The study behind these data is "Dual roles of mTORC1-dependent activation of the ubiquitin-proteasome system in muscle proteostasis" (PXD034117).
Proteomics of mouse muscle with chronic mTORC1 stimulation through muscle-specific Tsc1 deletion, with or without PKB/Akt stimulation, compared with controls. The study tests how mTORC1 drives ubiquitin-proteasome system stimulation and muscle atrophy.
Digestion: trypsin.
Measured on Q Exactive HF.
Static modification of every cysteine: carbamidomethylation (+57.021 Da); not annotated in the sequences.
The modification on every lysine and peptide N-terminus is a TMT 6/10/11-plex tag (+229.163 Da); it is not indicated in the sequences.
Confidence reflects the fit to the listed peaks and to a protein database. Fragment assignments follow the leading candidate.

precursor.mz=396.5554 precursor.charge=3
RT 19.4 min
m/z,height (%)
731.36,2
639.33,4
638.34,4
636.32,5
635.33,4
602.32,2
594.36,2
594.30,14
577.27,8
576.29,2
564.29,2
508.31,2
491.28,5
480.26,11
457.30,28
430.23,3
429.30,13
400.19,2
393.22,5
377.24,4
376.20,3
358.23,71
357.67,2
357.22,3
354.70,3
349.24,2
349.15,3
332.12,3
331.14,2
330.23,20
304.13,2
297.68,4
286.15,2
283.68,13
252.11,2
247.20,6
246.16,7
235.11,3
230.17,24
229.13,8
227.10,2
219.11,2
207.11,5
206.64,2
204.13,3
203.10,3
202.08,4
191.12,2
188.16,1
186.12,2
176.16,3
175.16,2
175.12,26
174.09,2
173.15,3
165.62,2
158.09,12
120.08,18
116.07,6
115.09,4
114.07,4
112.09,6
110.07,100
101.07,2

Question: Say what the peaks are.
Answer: {"175.12": "y_1 +R", "246.16": "y_2 +A", "393.22": "y_3 +F", "480.26": "y_4 +S", "594.30": "y_5 +N", "731.36": "y_6 +H", "358.23": "b_1 +Q", "457.30": "b_2 +V", "594.36": "b_3 +H", "297.68": "b_3 2+", "354.70": "b_4 2+ +N", "158.09": "y_1-NH3", "229.13": "y_2-NH3", "376.20": "y_3-NH3", "576.29": "y_5-H2O", "577.27": "y_5-NH3", "357.67": "y_6-NH3 2+", "330.23": "a_1", "429.30": "a_2", "174.09": "internal NS-CO", "191.12": "internal FA-CO", "202.08": "internal NS", "207.11": "internal SF-CO", "219.11": "internal FA", "235.11": "internal SF", "252.11": "internal HN", "331.14": "internal NSF-H2O", "349.15": "internal NSF", "101.07": "immonium Q", "110.07": "immonium H", "112.09": "immonium R-NH3", "120.08": "immonium F", "230.17": "tag ion"}

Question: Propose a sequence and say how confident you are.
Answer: QVHNSFAR [99%]

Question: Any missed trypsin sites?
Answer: None.

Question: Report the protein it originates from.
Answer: Ubiquitin carboxyl-terminal hydrolase isozyme L5 (Uchl5, Q9WUP7), residues 138 to 145.

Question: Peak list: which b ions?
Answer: b1, b2, b3 and b4.

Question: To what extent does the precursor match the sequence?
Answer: The error is +2.8 ppm, given a calculated m/z of 396.5543.